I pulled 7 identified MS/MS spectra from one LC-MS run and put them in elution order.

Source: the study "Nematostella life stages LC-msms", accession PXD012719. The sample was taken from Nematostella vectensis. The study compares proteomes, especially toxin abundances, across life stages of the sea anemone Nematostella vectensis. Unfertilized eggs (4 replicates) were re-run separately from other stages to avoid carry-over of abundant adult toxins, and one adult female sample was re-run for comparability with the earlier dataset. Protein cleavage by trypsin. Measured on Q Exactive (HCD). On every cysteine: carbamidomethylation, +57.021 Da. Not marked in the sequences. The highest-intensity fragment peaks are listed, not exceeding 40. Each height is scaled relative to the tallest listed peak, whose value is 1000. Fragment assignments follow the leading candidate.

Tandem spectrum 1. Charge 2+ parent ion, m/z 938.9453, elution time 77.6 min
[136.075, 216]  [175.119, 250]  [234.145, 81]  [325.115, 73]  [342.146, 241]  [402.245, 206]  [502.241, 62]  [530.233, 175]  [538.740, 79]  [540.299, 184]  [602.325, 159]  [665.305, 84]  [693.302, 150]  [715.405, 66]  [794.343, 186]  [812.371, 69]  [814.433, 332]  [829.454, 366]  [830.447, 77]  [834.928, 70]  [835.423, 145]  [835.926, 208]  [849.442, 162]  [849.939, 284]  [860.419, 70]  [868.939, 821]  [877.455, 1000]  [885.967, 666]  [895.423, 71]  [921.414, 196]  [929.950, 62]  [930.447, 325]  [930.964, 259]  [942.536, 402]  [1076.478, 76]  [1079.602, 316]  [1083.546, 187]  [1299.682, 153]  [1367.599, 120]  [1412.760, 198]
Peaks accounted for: 136.075 Imm-Y, 234.145 y2, 502.241 a5, 530.233 b5, 538.740 b10^2+, 665.305 a6, 693.302 b6, 794.343 b7, 929.950 p-H2O^2+, 1076.478 b10, 1083.546 y9, 1367.599 b12
Best candidate: [Gln->pyro-Glu]-QPSPHYTPQGYQYLSK [fairly confident, 90%]

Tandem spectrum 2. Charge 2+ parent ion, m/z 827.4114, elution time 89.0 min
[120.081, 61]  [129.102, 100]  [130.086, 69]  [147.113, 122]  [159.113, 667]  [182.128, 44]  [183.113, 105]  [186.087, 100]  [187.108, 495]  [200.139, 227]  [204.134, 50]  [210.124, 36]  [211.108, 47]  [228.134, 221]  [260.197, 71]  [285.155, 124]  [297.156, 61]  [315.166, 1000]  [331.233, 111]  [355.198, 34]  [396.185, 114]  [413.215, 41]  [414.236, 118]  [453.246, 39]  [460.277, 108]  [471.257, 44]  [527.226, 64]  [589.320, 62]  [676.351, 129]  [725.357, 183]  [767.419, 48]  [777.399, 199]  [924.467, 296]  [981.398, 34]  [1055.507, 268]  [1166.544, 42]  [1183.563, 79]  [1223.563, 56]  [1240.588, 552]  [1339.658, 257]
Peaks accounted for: 120.081 Imm-F, 129.102 y1-H2O, 130.086 y1-NH3, 147.113 y1, 159.113 a2, 186.087 internal GQ, 187.108 b2, 200.139 internal VQ-CO, 228.134 internal VQ, 260.197 y2, 285.155 internal QVG, 297.156 b3-H2O, 315.166 b3, 331.233 y3, 413.215 internal QVGQ, 414.236 b4, 453.246 b5-H2O, 460.277 y4, 471.257 b5, 589.320 y5, 676.351 y6, 725.357 y13-H2O^2+, 777.399 y7, 924.467 y8, 1055.507 y9, 1166.544 y10-NH3, 1183.563 y10, 1223.563 y11-NH3, 1240.588 y11, 1339.658 y12
Best candidate: SVQVGQMFTSEEALK [confident, 99%]

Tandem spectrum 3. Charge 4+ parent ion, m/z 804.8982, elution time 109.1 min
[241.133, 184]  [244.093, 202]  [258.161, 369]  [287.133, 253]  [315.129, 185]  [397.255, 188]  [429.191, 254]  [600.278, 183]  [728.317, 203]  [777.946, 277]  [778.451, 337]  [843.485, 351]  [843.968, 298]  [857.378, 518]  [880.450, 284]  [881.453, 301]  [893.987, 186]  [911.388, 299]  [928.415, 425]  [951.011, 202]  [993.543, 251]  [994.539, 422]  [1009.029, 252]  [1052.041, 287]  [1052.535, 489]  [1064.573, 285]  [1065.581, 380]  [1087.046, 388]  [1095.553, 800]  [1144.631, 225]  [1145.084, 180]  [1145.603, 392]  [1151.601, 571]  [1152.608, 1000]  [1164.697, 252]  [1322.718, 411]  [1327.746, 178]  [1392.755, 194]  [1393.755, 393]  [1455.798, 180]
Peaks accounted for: 258.161 a2, 315.129 internal NEA, 397.255 y3, 429.191 internal QYH, 600.278 b5, 777.946 y13^2+, 778.451 y13^2+ isotope, 857.378 b7, 893.987 y15^2+, 911.388 b8-NH3, 928.415 b8, 951.011 y16^2+, 1052.041 y18^2+, 1052.535 y18^2+ isotope, 1087.046 y19-NH3^2+, 1095.553 y19^2+, 1145.084 y20^2+, 1164.697 y10, 1327.746 y11, 1455.798 y12
Best candidate: WVNEAQEAVSSDNTMVQYHALGLLYHIK [fairly confident, 90%]

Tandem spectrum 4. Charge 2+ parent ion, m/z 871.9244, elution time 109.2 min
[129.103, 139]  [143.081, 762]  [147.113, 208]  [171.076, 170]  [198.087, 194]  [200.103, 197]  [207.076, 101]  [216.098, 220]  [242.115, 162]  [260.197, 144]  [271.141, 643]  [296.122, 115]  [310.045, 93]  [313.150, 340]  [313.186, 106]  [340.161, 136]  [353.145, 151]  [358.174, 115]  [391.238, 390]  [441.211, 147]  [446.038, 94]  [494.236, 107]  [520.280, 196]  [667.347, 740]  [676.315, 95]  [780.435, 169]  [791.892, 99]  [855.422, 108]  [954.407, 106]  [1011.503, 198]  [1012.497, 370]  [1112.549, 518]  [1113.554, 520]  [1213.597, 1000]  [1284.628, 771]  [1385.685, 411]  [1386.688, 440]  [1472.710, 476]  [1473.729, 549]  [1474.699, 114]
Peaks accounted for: 129.103 y1-H2O, 143.081 b2, 147.113 y1, 198.087 internal QS-H2O, 200.103 internal AQ, 216.098 internal QS, 260.197 y2, 271.141 b3, 340.161 b4-H2O, 358.174 b4, 391.238 y3, 441.211 b5-H2O, 520.280 y4, 667.347 y5, 780.435 y6, 791.892 y14-H2O^2+, 1011.503 y8, 1112.549 y9, 1113.554 y9 isotope, 1213.597 y10, 1284.628 y11, 1385.685 y12, 1386.688 y12 isotope, 1472.710 y13
Best candidate: AAQSTATTCAIFEMLK [confident, 99%]

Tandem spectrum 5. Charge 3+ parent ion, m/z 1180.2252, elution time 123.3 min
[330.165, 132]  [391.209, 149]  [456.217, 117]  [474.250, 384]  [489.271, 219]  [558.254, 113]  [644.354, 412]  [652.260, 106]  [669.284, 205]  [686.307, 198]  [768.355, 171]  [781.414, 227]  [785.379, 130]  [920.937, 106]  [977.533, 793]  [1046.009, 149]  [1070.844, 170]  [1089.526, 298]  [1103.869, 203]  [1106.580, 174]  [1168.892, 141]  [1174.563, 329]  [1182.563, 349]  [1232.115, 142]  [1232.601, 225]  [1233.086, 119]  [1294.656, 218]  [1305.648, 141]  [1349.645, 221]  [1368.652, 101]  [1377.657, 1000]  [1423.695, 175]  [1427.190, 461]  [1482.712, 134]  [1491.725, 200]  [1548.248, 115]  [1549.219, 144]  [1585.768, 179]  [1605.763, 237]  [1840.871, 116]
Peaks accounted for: 330.165 b3, 391.209 y7^2+, 456.217 internal VNNQ, 474.250 y4, 489.271 y9^2+, 558.254 b5, 644.354 y6, 669.284 b6-NH3, 686.307 b6, 768.355 b7-NH3, 781.414 y7, 785.379 b7, 920.937 y17^2+, 977.533 y9, 1046.009 y19^2+, 1089.526 y20^2+, 1106.580 y10, 1174.563 p-NH3^3+, 1182.563 y21^2+, 1232.115 y22^2+, 1294.656 y12, 1305.648 y23^2+, 1368.652 y25-H2O^2+, 1377.657 y25^2+, 1423.695 y13, 1427.190 y26^2+, 1482.712 y27-NH3^2+, 1548.248 y28^2+, 1840.871 y17
Best candidate: TEVNNQVGSFVWSHLTNAMESTEPVHGLPMAR [fairly confident, 90%]

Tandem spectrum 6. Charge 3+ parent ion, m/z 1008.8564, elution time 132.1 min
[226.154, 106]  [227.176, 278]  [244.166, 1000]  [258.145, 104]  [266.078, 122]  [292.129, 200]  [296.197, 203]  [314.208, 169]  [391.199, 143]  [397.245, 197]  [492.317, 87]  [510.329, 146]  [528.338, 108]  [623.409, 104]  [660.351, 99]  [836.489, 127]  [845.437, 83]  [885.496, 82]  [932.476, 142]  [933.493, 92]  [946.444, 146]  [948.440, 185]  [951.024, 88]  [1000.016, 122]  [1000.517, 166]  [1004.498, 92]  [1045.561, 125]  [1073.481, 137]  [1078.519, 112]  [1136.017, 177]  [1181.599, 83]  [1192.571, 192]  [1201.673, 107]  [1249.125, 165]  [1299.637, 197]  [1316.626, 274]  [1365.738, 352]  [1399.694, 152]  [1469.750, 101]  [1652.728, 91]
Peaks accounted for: 226.154 y2-H2O, 227.176 b2, 244.166 y2, 296.197 b3-H2O, 314.208 b3, 510.329 b5-H2O, 528.338 b5, 623.409 b6-H2O, 660.351 y6, 948.440 y17^2+, 1004.498 y9, 1078.519 y19^2+, 1136.017 y20^2+, 1192.571 y21^2+, 1249.125 y22^2+, 1299.637 y23^2+, 1316.626 y12, 1399.694 y25^2+
Best candidate: LLSLTLLDFIAQHQDPSQTQDTLSDPK [fairly confident, 90%]

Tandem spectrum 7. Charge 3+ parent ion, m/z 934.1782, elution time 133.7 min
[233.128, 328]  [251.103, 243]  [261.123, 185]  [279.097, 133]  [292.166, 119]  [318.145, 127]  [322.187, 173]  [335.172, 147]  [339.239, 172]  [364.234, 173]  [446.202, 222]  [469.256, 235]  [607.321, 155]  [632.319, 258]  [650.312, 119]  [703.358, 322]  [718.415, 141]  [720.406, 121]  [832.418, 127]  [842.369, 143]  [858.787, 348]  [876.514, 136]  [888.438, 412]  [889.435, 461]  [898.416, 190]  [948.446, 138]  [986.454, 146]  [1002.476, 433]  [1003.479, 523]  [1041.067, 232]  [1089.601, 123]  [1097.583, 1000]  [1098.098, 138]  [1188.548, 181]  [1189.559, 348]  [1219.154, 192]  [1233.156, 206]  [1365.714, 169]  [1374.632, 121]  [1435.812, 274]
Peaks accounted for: 339.239 internal PLK, 364.234 b3, 607.321 b5, 718.415 y12^2+, 720.406 b6, 858.787 y22^3+, 1041.067 y18^2+, 1089.601 b10, 1097.583 y9, 1219.154 y21^2+, 1365.714 b12, 1435.812 y12
Best candidate: LLHDQIGVVNFEPLKPLFMLAYSR [fairly confident, 90%]